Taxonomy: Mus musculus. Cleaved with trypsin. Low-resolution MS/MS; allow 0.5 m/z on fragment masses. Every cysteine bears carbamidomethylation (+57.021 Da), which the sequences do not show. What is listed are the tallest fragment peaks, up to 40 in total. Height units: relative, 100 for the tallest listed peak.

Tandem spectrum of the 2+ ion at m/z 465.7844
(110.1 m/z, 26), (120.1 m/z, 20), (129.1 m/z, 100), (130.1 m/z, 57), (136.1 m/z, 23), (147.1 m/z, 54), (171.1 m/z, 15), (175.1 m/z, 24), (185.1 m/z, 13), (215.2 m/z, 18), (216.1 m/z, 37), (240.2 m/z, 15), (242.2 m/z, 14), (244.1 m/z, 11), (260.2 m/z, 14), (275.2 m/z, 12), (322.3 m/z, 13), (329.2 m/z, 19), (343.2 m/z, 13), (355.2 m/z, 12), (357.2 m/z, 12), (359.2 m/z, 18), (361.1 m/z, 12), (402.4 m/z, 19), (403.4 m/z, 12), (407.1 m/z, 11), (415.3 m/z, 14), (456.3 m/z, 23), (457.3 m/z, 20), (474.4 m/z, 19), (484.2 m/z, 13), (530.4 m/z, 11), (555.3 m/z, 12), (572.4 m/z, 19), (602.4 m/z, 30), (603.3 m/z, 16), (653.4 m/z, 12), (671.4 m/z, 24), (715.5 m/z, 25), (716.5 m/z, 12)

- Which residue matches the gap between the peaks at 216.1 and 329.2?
  With a residue mass of 113.1, leucine or isoleucine (L/I) matches the gap of 113.1.

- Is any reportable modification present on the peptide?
  No modification to report.

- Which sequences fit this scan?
    TNLKDVIK, firm

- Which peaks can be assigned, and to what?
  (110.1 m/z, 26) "n/a", (120.1 m/z, 20) "n/a", (129.1 m/z, 100) "y1-H2O", (130.1 m/z, 57) "n/a", (136.1 m/z, 23) "n/a", (147.1 m/z, 54) "y1", (171.1 m/z, 15) "n/a", (175.1 m/z, 24) "n/a", (185.1 m/z, 13) "n/a", (215.2 m/z, 18) "n/a", (216.1 m/z, 37) "b2", (240.2 m/z, 15) "n/a", (242.2 m/z, 14) "y2-H2O", (244.1 m/z, 11) "n/a", (260.2 m/z, 14) "y2", (275.2 m/z, 12) "n/a", (322.3 m/z, 13) "n/a", (329.2 m/z, 19) "b3", (343.2 m/z, 13) "n/a", (355.2 m/z, 12) "n/a", (357.2 m/z, 12) "n/a", (359.2 m/z, 18) "y3", (361.1 m/z, 12) "n/a", (402.4 m/z, 19) "n/a", (403.4 m/z, 12) "n/a", (407.1 m/z, 11) "n/a", (415.3 m/z, 14) "y7 2+", (456.3 m/z, 23) "y4-H2O", (457.3 m/z, 20) "n/a", (474.4 m/z, 19) "y4", (484.2 m/z, 13) "n/a", (530.4 m/z, 11) "n/a", (555.3 m/z, 12) "b5-NH3", (572.4 m/z, 19) "b5", (602.4 m/z, 30) "y5", (603.3 m/z, 16) "n/a", (653.4 m/z, 12) "b6-H2O", (671.4 m/z, 24) "b6", (715.5 m/z, 25) "y6", (716.5 m/z, 12) "y6 iso1"

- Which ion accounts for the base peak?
  m/z: 129.1 | Ion: y1-H2O | Description: the last residue (K), charge 1+ after loss of water